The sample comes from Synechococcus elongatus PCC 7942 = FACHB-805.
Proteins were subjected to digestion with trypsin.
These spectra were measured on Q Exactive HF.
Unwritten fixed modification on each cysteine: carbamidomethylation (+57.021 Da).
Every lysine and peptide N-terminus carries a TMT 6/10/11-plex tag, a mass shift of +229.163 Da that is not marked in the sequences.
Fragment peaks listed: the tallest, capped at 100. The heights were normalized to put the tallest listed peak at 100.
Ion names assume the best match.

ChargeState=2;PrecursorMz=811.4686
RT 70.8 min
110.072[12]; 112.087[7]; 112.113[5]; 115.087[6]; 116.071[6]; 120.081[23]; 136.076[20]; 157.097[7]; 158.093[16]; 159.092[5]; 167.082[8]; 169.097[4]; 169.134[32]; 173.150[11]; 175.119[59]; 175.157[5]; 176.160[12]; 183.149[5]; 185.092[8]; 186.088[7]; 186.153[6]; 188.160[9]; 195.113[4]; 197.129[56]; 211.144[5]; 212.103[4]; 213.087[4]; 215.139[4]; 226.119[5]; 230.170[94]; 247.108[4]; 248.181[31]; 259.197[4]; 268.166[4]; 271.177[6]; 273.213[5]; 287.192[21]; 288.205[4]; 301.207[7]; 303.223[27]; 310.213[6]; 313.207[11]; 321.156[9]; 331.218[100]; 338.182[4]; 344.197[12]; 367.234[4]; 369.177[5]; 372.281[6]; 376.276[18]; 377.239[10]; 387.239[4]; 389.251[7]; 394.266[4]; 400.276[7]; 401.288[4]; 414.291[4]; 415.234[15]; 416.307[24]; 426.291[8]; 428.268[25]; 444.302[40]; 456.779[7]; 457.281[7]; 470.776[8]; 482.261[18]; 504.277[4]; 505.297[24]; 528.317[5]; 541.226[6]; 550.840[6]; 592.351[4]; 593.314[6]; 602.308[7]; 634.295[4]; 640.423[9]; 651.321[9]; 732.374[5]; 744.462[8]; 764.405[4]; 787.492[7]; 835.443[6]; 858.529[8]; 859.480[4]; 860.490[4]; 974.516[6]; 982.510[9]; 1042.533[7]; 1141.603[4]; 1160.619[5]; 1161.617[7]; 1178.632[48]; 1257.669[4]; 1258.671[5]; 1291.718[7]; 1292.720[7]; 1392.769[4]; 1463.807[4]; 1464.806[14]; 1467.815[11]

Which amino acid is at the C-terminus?
Residue: arginine (R).

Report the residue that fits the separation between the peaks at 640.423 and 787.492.
The spacing comes out at 147.069. That corresponds to phenylalanine (F), residue mass 147.068.

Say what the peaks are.
y1 = 175.119, y2 = 338.182, y6 = 651.321, y7 = 764.405, y8 = 835.443, y9 = 982.510, y11 = 1178.632, y12 = 1291.718, b1 = 331.218, b2 = 444.302, b4 = 640.423, b5 = 787.492, b6 = 858.529, y1-NH3 = 158.093, y2-NH3 = 321.156, y6-NH3 = 634.295, b2-H2O = 426.291, a1 = 303.223, a2 = 416.307, internal-GAG = 186.088, internal-IPV = 310.213, internal-PVF = 344.197, internal-PVFA = 415.234, internal-IPVF = 457.281, internal-PVFAI = 528.317, R-NH3 immonium = 112.087, F immonium = 120.081, Y immonium = 136.076, cleaved tag = 230.170, y12 iso1 = 1292.720

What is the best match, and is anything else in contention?
TIPVFAIGAGQYR (confident)

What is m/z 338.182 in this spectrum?
m/z 338.182: y2, the last 2 residues (YR), charge 1+.

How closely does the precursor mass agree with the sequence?
m/z (calc) = 811.4668; error = +2.2 ppm.

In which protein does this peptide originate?
Probable peptidase (Synpcc7942_1925, Q31LW4), residues 61 to 73.

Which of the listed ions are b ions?
b1, b2, b4, b5 and b6.